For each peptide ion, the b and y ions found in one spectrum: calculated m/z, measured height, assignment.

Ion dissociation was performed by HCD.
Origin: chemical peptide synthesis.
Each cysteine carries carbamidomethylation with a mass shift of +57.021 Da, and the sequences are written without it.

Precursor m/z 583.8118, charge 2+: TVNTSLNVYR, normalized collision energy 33
175.119 8 y1
201.123 22 b2
315.166 8 b3
338.182 10 y2
416.214 3 b4
437.251 5 y3
551.294 14 y4
664.378 16 y5
751.410 32 y6
852.457 38 y7
966.500 100 y8

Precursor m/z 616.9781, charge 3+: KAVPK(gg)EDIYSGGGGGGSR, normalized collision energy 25
200.139 4 b2
245.622 1 y6++
274.133 2 y7++
299.208 68 b3
302.644 2 y8++
346.160 11 y9++
376.194 4 y4
396.261 3 b4
427.691 16 y10++
433.215 10 y5
441.738 3 b7++
490.237 16 y6
498.280 6 b8++
547.258 32 y7
579.811 10 b9++
604.280 77 y8
623.327 10 b10++
638.398 2 b5
651.838 5 b11++
680.349 3 b12++
691.312 100 y9
708.859 2 b13++
727.337 1 y14++
767.441 3 b6
775.863 57 y15++
825.398 6 y16++
854.375 35 y10
860.916 2 y17++
882.468 10 b7
967.459 2 y11
995.552 25 b8
1082.486 2 y12
1158.615 9 b9
1245.647 1 b10

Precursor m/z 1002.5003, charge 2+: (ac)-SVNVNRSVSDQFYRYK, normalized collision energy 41
147.113 14 y1
229.118 23 b2
310.176 24 y2
343.161 65 b3
442.230 28 b4
466.277 11 y3
629.341 7 y4
712.374 19 b6
799.406 7 b7
847.916 8 b14++
888.445 6 y14++
898.474 11 b8
904.468 56 y6
929.448 5 b15++
985.506 10 b9
1019.495 6 y7
1100.533 100 b10
1106.526 12 y8
1205.595 5 y9
1228.592 16 b11
1292.627 13 y10
1375.660 7 b12

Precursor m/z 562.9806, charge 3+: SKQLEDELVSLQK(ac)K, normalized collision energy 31
147.113 4 y1
216.134 6 b2
279.684 1 y4++
317.218 22 y2
323.200 3 y5++
344.193 3 b3
351.177 1 b6++
372.734 6 y6++
415.698 3 b7++
445.277 19 y3
457.277 6 b4
472.240 1 b8++
558.361 20 y4
586.320 6 b5
645.393 100 y5
701.346 9 b6
744.461 36 y6
830.389 32 b7
857.545 3 y7
943.473 36 b8
1042.542 3 b9

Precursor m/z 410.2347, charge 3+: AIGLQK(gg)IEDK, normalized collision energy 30
147.113 47 y1
185.128 61 b2
242.150 31 b3
262.140 100 y2
355.234 3 b4
373.706 4 y5++
391.182 64 y3
437.735 19 y6++
483.293 3 b5
484.282 19 b8++
494.277 38 y7++
504.266 87 y4
522.788 20 y8++
579.330 5 y9++
725.430 2 b6
746.404 87 y5
874.463 55 y6
987.547 4 y7
1044.568 8 y8